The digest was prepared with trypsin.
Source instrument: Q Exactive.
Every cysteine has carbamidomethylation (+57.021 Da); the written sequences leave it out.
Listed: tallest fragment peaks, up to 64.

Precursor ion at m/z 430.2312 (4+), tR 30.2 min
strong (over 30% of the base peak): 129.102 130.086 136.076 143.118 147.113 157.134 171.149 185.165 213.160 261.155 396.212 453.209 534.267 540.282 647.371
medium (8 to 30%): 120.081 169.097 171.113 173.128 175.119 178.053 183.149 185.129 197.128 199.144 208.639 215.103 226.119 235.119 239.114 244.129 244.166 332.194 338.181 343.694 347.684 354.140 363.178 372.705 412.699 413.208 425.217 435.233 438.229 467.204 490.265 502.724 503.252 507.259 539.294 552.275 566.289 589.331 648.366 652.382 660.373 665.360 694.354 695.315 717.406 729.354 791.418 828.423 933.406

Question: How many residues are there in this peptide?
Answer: It has 15 residues.

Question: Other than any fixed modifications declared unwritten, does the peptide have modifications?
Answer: No, none.

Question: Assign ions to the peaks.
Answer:
147.113  y1
261.155  y2
332.194  y3
694.354  y6
347.684  y6²⁺
791.418  y7
396.212  y7²⁺
435.233  y11³⁺
507.259  y13³⁺
540.282  y14³⁺
199.144  b2
552.275  b5
129.102  y1-H2O
130.086  y1-NH3
244.129  y2-NH3
534.267  b5-H2O
171.149  a2
338.181  int THV
354.140  int DTH
363.178  int PHQ
453.209  int VDTH
136.076  imm. Y

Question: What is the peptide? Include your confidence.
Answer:
  VVDTHVIYPHQPANK, 99%

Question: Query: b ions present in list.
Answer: b2 and b5.

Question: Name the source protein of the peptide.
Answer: Transcriptional accessory protein (RAM_07875, A0A9R0U717), residues 351 to 365.

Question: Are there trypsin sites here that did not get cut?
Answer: None.

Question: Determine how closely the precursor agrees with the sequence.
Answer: Theoretical m/z 430.2310; mass error +0.5 ppm.